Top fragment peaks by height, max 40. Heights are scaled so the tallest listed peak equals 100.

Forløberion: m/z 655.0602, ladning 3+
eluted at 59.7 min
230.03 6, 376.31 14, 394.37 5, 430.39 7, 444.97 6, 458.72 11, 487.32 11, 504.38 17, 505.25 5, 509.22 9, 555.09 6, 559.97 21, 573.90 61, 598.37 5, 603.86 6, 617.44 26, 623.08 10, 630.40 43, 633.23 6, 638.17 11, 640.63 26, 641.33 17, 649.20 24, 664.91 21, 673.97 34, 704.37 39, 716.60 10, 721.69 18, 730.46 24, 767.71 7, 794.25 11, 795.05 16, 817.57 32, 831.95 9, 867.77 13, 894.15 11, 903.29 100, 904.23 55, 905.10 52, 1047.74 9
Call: [TMT6plex]-AEK[TMT6plex]ETELSLQK[TMT6plex]
P(correct): 99%
Modifications: a TMT 6/10/11-plex tag on the N-terminus, a TMT 6/10/11-plex tag on K3 and a TMT 6/10/11-plex tag on K11
Molecular formula: C78[13C]12H154N17[15N]3O27
Precursor error: -0.9 ppm
Matched intensity: 53%
Backbone bonds with an ion: 10 of 10
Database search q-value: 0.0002
Protein match: Tripartite motif-containing protein 29 (TRIM29, Q14134)
Observed mass: 1962.159 Da
Peak identities:
y1	376.31
b3++	394.37
b2	430.39
b4++	458.72
y2-NH3	487.32
y2	504.38
y2 13C	505.25
b5++	509.22
y10+++	555.09
b6++	573.90
y3	617.44
b7++	630.40
precursor-H2O+++	649.20
b8-H2O++	664.91
b8++	673.97
y4	704.37
b9-H2O++	721.69
b9++	730.46
y9++	767.71
y5	817.57
y10++	831.95
y7	1047.74

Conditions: The analysed material came from Homo sapiens. The sample: fraction: 2. The digesting enzyme was trypsin. The fragmentation method was CID, and the measurements were made on Orbitrap Fusion Lumos. Low-resolution MS/MS; allow 0.5 m/z on fragment masses.